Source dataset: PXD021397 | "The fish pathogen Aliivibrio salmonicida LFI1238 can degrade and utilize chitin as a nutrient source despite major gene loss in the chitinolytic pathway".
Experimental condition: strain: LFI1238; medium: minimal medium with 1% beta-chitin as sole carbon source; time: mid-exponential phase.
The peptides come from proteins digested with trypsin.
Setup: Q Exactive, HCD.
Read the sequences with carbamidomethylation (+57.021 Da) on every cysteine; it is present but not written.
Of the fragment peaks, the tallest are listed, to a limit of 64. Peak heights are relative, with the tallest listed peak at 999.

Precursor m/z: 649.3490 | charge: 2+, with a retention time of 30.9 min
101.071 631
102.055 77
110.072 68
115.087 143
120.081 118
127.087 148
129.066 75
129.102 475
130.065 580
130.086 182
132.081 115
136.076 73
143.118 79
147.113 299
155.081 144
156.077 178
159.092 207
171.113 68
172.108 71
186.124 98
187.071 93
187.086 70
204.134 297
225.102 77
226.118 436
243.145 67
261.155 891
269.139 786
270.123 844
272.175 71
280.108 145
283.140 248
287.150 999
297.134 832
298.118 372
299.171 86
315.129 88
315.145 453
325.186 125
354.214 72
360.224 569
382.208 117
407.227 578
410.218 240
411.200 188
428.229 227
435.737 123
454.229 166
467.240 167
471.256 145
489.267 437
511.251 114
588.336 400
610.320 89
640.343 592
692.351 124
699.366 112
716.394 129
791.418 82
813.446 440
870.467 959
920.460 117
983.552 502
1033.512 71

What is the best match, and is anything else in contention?
QWLGPQVEVGGK (very high)

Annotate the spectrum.
147.113 -> y1+ +K, 204.134 -> y2+ +G, 261.155 -> y3+ +G, 360.224 -> y4+ +V, 489.267 -> y5+ +E, 588.336 -> y6+ +V, 716.394 -> y7+ +Q, 813.446 -> y8+ +P, 407.227 -> y8++, 870.467 -> y9+ +G, 435.737 -> y9++, 983.552 -> y10+ +L, 315.145 -> b2+ +QW, 428.229 -> b3+ +L, 129.102 -> y1-H2O+, 130.086 -> y1-NH3+, 186.124 -> y2-H2O+, 243.145 -> y3-H2O+, 471.256 -> y5-H2O+, 699.366 -> y7-NH3+, 297.134 -> b2-H2O+, 298.118 -> b2-NH3+, 410.218 -> b3-H2O+, 411.200 -> b3-NH3+, 467.240 -> b4-H2O+, 692.351 -> b6-H2O+, 791.418 -> b7-H2O+, 920.460 -> b8-H2O+, 101.071 -> a1+, 287.150 -> a2+, 640.343 -> precursor-H2O++, 127.087 -> internal GP-CO, 143.118 -> internal LG-CO, 155.081 -> internal GP, 171.113 -> internal LG, 226.118 -> internal PQ, 283.140 -> internal GPQ, 325.186 -> internal PQV, 382.208 -> internal GPQV, 454.229 -> internal PQVE, 610.320 -> internal PQVEVG, 102.055 -> immonium E, 159.092 -> immonium W

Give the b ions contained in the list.
b2 and b3.

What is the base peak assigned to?
m/z 287.150 is identified as a2+, representing the first 2 residues (QW), charge 1+, minus CO.